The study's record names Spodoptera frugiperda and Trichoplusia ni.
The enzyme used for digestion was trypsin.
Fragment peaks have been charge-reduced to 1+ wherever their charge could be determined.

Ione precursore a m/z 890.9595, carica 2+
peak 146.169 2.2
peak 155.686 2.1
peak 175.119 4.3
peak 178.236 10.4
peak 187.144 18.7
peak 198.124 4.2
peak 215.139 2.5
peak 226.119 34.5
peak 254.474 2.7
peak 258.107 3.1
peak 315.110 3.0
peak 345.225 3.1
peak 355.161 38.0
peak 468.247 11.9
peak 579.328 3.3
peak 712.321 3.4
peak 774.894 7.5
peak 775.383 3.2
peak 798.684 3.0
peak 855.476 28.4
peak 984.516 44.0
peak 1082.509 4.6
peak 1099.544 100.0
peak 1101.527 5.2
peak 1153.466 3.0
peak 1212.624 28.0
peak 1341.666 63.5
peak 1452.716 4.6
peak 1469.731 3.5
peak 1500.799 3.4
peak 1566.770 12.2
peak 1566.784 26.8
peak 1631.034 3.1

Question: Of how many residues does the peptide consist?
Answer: 15 amino acid residues.

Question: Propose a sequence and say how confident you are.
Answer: TIPQELN(+0.98)EYLAYVAR
How sure: high, 99%

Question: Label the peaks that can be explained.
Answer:
  175.119 y1
  345.225 y3
  579.328 y5
  855.476 y7
  984.516 y8
  1099.544 y9
  1212.624 y10
  1341.666 y11
  1469.731 y12
  1566.784 y13
  215.139 b2
  1082.509 y9-17
  1452.716 y12-17
  774.894 y13-18^2
  775.383 y13-17^2
  187.144 a2
  198.124 internal PQ-28
  226.119 internal PQ
  258.107 internal QE
  355.161 internal PQE
  468.247 internal IPQE

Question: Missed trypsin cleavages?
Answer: There are none.